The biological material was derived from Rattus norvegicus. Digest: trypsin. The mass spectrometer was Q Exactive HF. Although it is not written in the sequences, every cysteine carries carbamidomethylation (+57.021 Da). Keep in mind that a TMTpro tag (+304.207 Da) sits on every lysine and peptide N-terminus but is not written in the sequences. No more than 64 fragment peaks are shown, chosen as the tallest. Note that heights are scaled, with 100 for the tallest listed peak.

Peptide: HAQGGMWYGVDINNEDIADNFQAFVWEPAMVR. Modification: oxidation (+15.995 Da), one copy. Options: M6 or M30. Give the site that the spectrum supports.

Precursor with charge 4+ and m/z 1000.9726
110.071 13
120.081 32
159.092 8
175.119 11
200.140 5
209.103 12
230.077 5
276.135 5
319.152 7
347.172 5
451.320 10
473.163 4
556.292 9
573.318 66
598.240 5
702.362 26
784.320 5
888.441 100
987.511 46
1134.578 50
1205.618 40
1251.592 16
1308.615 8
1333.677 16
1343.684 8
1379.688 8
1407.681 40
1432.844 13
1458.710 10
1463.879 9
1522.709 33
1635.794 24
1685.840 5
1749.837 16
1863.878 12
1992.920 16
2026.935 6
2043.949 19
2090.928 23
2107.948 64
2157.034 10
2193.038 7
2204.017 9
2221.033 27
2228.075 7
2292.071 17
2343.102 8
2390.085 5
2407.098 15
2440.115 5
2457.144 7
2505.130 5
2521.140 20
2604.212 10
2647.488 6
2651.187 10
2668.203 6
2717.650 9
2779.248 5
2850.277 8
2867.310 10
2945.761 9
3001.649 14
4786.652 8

The site is M6: HAQGGM(+15.99)WYGVDINNEDIADNFQAFVWEPAMVR. The assignment to M6 agrees with y5 at 573.318, y7 at 888.441 and b16 at 2107.948, while the assignment to M30 does not.

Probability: 0.99
Annotated peaks: 110.071 = imm H, 120.081 = imm F, 159.092 = imm W, 175.119 = y1, 230.077 = internal DN, 276.135 = internal FQ, 347.172 = internal FQA, 473.163 = internal NNED, 556.292 = y5-NH3, 573.318 = y5, 702.362 = y6, 888.441 = y7, 987.511 = y8, 1134.578 = y9, 1205.618 = y10, 1251.592 = b8, 1308.615 = b9, 1333.677 = y11, 1343.684 = b10-CH4SO, 1379.688 = a10, 1407.681 = b10, 1458.710 = b11-CH4SO, 1522.709 = b11, 1635.794 = b12, 1685.840 = b13-CH4SO, 1749.837 = b13, 1863.878 = b14, 1992.920 = b15, 2043.949 = b16-CH4SO, 2090.928 = b16-NH3, 2107.948 = b16, 2157.034 = b17-CH4SO, 2193.038 = a17, 2204.017 = b17-NH3, 2221.033 = b17, 2228.075 = b18-CH4SO, 2292.071 = b18, 2343.102 = b19-CH4SO, 2390.085 = b19-NH3, 2407.098 = b19, 2457.144 = b20-CH4SO, 2521.140 = b20, 2604.212 = b21-CH4SO, 2651.187 = b21-NH3, 2668.203 = b21, 2779.248 = b22-NH3, 2850.277 = b23-NH3, 2867.310 = b23